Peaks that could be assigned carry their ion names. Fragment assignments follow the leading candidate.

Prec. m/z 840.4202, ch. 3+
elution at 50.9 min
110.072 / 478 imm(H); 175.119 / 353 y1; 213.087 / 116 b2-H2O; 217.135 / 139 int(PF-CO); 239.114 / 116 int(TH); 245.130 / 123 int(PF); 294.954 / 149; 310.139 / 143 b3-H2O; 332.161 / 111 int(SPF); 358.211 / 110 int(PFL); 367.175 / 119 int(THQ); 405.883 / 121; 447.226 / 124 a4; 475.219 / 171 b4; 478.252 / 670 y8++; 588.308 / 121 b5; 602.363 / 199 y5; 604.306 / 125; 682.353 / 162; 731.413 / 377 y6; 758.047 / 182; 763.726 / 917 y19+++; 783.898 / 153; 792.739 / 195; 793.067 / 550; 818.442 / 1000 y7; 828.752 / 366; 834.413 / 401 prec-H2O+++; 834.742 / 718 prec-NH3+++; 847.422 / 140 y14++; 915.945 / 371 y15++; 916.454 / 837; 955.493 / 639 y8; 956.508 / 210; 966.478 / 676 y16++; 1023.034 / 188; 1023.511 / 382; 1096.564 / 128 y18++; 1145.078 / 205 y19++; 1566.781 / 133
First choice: [+42.0106]-TSPFLTHQVFNSYHSETNIVR (very high, 99%)
Formula: C113H167N31O35; Monoisotopic mass: 2518.2241 Da; Mass error: +5.8 ppm; Bonds covered: 11 of 20; Source protein: Glycine dehydrogenase (decarboxylating), mitochondrial (GLDC, P23378); Neutral mass: 2518.239 Da

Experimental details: Species of origin: Homo sapiens. Protease: trypsin. MS2 fragmentation method: HCD.